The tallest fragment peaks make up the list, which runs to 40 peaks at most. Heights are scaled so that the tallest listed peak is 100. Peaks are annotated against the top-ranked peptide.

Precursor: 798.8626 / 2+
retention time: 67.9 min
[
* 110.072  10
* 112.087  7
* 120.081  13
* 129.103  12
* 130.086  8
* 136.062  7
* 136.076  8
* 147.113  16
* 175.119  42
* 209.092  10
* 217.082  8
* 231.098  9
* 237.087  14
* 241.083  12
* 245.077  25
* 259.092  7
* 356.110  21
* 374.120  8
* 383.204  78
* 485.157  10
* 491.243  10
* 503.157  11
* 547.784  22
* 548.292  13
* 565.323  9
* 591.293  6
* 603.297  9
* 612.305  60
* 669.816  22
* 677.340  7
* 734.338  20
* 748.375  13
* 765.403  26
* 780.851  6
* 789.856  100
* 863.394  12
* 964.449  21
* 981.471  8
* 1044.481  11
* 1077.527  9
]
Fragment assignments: [(112.087, "imm(R-17)"), (120.081, "imm(F)"), (175.119, "y(1)"), (217.082, "int. TD"), (231.098, "a(2)"), (241.083, "b(2)-18"), (245.077, "int. ED"), (259.092, "b(2)"), (356.110, "b(3)-18"), (374.120, "b(3)"), (383.204, "y(6)^2"), (485.157, "b(4)-18"), (491.243, "y(8)^2"), (503.157, "b(4)"), (547.784, "y(9)^2"), (548.292, "y(4)-17"), (565.323, "y(4)"), (603.297, "y(10)-18^2"), (612.305, "y(10)^2"), (669.816, "y(11)^2"), (677.340, "y(5)-17"), (734.338, "y(12)^2"), (748.375, "y(6)-17"), (765.403, "y(6)"), (789.856, "precursor-18^2"), (863.394, "y(7)-17"), (964.449, "y(8)-17"), (981.471, "y(8)"), (1077.527, "y(9)-17")]
Assignment: EEDELTDAESFRR [very high, 99%]
Mods: none; Formula: C65H101N19O28; Calculated mass: 1595.7063 Da; Precursor error: +2.7 ppm; Share of listed intensity explained: 85%; Source protein: Mitochondrial carrier (mtch-1, H2KYJ5)

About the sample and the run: Species listed for the study: Caenorhabditis elegans and Homo sapiens. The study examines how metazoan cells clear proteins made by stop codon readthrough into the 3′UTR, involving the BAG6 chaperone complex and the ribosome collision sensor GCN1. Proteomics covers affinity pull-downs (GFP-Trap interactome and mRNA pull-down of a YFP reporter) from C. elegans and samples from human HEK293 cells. Protease for the digest: trypsin. The spectra come from Q Exactive HF, and fragmentation was by HCD.